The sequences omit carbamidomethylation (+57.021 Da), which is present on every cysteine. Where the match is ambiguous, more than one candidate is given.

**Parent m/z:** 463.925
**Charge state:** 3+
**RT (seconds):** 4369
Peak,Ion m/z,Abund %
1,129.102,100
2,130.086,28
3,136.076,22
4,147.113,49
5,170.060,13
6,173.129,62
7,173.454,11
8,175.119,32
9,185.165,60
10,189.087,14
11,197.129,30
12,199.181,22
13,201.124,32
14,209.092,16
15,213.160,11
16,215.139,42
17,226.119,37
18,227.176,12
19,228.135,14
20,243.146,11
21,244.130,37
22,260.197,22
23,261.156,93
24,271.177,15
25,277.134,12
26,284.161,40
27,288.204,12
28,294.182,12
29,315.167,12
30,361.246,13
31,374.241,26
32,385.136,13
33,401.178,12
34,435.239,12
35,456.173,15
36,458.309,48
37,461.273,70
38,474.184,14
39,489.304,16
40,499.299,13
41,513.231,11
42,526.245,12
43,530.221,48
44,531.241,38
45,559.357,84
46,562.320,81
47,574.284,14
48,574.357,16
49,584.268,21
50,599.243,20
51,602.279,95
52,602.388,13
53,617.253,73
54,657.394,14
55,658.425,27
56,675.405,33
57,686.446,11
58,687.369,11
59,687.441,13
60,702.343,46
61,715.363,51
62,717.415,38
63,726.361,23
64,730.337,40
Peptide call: KN[Deamidated]GTEALLTSINK [low]
Assignments: 129.102 is y1-H2O; 602.279 is b6; 261.156 is y2; 562.320 is y5; 461.273 is y4; 715.363 is b7; 147.113 is y1; 531.241 is b5; 244.130 is b2; 226.119 is b2-H2O; 675.405 is y6; 130.086 is y1-NH3; 374.241 is y3; 584.268 is b6-H2O; 574.284 is a6; 657.394 is y6-H2O; 315.167 is SIN internal; 513.231 is b5-H2O; 687.369 is a7; 243.146 is y2-H2O

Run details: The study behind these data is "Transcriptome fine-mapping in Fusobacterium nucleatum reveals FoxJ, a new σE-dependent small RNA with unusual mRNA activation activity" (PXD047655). organism=Fusobacterium nucleatum subsp. nucleatum ATCC 23726. Sample details: strain: ATCC 23726; material: cells; genome: NZ_CP028109.1. Peptides were produced with trypsin as the protease. Mass spectrometer Orbitrap Fusion, fragmentation HCD.